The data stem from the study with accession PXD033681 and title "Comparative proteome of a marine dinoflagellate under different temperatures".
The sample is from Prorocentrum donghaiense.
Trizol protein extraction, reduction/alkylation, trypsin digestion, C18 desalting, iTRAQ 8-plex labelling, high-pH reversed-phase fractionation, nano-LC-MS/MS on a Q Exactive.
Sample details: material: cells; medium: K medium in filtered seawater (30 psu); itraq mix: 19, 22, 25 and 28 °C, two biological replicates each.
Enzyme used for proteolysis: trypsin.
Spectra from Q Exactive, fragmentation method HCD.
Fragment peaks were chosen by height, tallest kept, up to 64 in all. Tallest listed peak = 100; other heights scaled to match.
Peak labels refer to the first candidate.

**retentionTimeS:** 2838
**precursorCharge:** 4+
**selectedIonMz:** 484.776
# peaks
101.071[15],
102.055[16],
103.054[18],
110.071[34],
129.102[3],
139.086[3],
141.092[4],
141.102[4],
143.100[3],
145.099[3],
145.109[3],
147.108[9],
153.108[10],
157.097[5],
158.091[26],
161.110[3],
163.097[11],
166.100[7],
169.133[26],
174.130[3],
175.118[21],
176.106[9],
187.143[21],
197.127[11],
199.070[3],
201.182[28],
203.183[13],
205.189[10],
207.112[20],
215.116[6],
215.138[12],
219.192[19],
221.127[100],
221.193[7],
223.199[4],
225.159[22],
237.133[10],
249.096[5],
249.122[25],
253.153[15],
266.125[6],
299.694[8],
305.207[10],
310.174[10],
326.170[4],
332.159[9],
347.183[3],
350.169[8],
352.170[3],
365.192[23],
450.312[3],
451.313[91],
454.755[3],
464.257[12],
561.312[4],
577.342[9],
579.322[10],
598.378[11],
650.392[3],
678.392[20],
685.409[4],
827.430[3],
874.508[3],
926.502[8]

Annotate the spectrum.
101.071 immonium Q, 102.055 immonium E, 110.071 immonium H, 221.127 a2, 249.122 b2, 299.694 y2^2, 305.207 intact tag, 326.170 int. PVE, 332.159 b3-H2O, 350.169 b3, 365.192 int. VQH, 451.313 y1, 454.755 b8-H2O^2, 464.257 int. VQHV, 598.378 y2, 685.409 y3, 827.430 b7, 926.502 b8

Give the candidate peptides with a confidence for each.
TFTLVQHVPVESFK[+304.2054] (confidence 0.99)

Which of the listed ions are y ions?
y1, y2 and y3.

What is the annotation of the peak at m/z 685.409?
The ion y3 accounts for m/z 685.409: the last 3 residues (SFK), charge 1+.

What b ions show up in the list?
b2, b3, b7 and b8.

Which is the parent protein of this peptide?
60S ribosomal protein L31 (PCOR1329_LOCUS19084, A0ABN9RAM5, Prorocentrum cordatum), residues 111 to 124 (other genes whose proteins hold it: 1).